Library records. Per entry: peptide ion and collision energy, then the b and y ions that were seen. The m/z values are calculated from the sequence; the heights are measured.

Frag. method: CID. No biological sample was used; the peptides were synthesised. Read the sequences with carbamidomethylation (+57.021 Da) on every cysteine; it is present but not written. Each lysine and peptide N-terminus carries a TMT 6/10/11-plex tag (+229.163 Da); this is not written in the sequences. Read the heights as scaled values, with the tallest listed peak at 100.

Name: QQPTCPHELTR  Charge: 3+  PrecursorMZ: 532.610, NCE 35
175.119 3 y1
276.167 3 y2
328.180 25 y5^2
358.229 12 b1
376.706 39 y6^2
389.251 16 y3
456.721 10 y7^2
486.287 77 b2
507.245 1 y8^2
518.293 47 y4
539.769 7 b7^2
555.772 8 y9^2
604.290 19 b8^2
655.352 22 y5
660.832 8 b9^2
684.388 26 b4
711.356 6 b10^2
752.405 100 y6
844.418 34 b5
912.436 19 y7
1013.483 3 y8
1110.536 3 y9

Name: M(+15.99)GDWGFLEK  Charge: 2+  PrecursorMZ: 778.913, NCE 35
376.276 12 y1
505.318 6 y2
549.254 25 b3
618.402 6 y3
822.492 12 y5
1008.572 100 y6
1180.620 12 y8
1181.550 6 b8

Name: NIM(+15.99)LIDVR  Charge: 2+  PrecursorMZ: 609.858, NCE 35
175.119 2 y1
274.187 92 y2
344.213 1 b1
457.297 3 b2
717.417 3 b4
830.501 3 b5
945.528 100 b6
1044.596 2 b7

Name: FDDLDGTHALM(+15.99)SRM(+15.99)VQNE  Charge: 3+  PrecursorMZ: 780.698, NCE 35
262.103 2 y2
390.162 2 y3
492.266 4 b2
565.769 13 b8^2
601.288 30 b9^2
607.292 13 b3
657.830 11 b10^2
674.311 9 y11^2
720.377 4 b4
731.348 2 b11^2
753.345 100 y13^2
792.367 2 y6
835.404 36 b5
852.914 4 b13^2
867.401 8 y15^2
879.399 8 y7
892.425 2 b6
924.914 4 y16^2
926.432 4 b14^2
975.966 13 b15^2
993.473 9 b7
1026.434 8 y8
1039.995 19 b16^2
1139.518 8 y9
1210.555 6 y10

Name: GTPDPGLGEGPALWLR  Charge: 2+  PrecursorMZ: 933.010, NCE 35
287.192 2 b1
388.239 8 b2
474.282 1 y3
556.317 5 y10^2
600.319 72 b4
754.393 1 b6
755.456 1 y6
812.478 15 y7
867.477 3 b7
998.542 4 y9
1053.541 6 b9
1110.563 2 b10
1111.626 2 y10
1265.700 100 y12
1278.653 1 b12
1391.737 2 b13
1477.780 5 y14
1690.900 1 b15

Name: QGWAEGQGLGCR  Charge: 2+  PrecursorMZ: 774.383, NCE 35
335.150 2 y2
358.229 40 b1
392.171 6 y3
415.250 20 b2
438.703 1 y8^2
474.222 1 y9^2
505.255 5 y4
562.277 21 y5
601.330 42 b3
672.367 41 b4
690.335 6 y6
747.357 100 y7
801.409 80 b5
858.431 15 b6
876.399 26 y8
947.436 45 y9
986.489 29 b7
1043.511 16 b8
1133.516 19 y10
1156.595 30 b9
1190.537 73 y11
1213.616 10 b10
1373.647 17 b11

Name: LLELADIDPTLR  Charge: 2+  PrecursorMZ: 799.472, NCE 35
343.254 4 b1
456.338 3 b2
486.303 92 y4
585.381 9 b3
698.465 6 b4
714.414 13 y6
769.502 6 b5
829.441 2 y7
884.529 26 b6
900.479 4 y8
997.613 6 b7
1013.563 5 y9
1112.640 100 b8
1142.605 4 y10
1255.689 5 y11
1423.825 1 b11

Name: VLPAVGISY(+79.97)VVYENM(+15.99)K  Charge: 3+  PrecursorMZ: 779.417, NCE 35
319.181 4 y3^2
329.239 4 b1
376.276 43 y1
442.323 13 b2
465.234 25 y5^2
514.768 11 y6^2
523.311 23 y2
564.302 8 y7^2
610.413 11 b4
637.354 100 y3
685.817 8 y8^2
709.481 26 b5
729.333 9 y9^2
766.502 74 b6
814.386 4 y11^2
863.920 2 y12^2
879.586 64 b7
899.438 4 y13^2
929.460 87 y5
947.965 2 y14^2
966.619 8 b8
1028.528 23 y6
1127.597 6 y7
1209.648 9 b9
1308.717 15 b10
1407.785 21 b11
1570.848 2 b12

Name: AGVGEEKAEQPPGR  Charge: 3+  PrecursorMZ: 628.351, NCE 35
301.207 6 b1
329.193 2 y3
358.229 5 b2
426.246 27 y4
457.297 9 b3
514.319 6 b4
554.305 27 y5
556.325 21 y8^2
565.335 22 b7^2
600.853 22 b8^2
620.846 14 y9^2
643.361 14 b5
665.374 78 b9^2
683.347 4 y6
685.367 4 y10^2
713.878 20 y11^2
729.404 100 b10^2
754.384 8 y7
763.412 5 y12^2
772.404 13 b6
777.930 5 b11^2
791.923 28 y13^2
826.456 2 b12^2
854.967 24 b13^2
1426.749 1 y11
1457.800 1 b10